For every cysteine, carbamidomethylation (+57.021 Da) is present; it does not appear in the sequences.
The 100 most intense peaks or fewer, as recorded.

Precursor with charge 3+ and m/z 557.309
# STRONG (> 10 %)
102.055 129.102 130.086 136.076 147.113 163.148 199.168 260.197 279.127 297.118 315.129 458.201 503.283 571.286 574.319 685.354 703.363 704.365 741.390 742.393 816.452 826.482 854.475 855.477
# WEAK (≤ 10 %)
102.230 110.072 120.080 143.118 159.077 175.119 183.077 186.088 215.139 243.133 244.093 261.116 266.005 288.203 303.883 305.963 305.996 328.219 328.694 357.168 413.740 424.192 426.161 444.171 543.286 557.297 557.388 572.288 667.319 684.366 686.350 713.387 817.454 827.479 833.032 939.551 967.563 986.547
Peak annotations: y1 at 147.113, y2 at 260.197, y4 at 503.283, y5 at 574.319, y6 at 703.363, y7 at 816.452, y9 at 986.547, b4 at 458.201, b5 at 571.286, b6 at 684.366, b7 at 741.390, b8 at 854.475, b9 at 967.563, y1-H2O at 129.102, y1-NH3 at 130.086, y6-H2O at 685.354, a2 at 159.077, a5 at 543.286, a8 at 826.482, int. AN at 186.088, int. LE-CO at 215.139, int. LE at 243.133, int. NE at 244.093, int. EAN-H2O at 297.118, int. EAN at 315.129, int. EANE at 444.171, imm. E at 102.055, b5 isotope at 572.288, y6 isotope at 704.365, b7 isotope at 742.393, y7 isotope at 817.454, a8 isotope at 827.479, b8 isotope at 855.477
Call: DADRIIGLLEANEIK (0.99)
Mods: none
Calculated mass: 1668.9046 Da
Share of listed intensity explained: 73%
Source protein: Septum site-determining protein MinD (minD, Q18B12)
Taxon: Clostridioides difficile
Neutral mass: 1668.905 Da
Order taken from the database: D1-R4, N12-E13

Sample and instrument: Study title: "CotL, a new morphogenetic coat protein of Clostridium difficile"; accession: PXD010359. Sample species: Clostridioides difficile 630. Protease for the digest: trypsin. MS/MS on Q Exactive HF, fragmentation by HCD.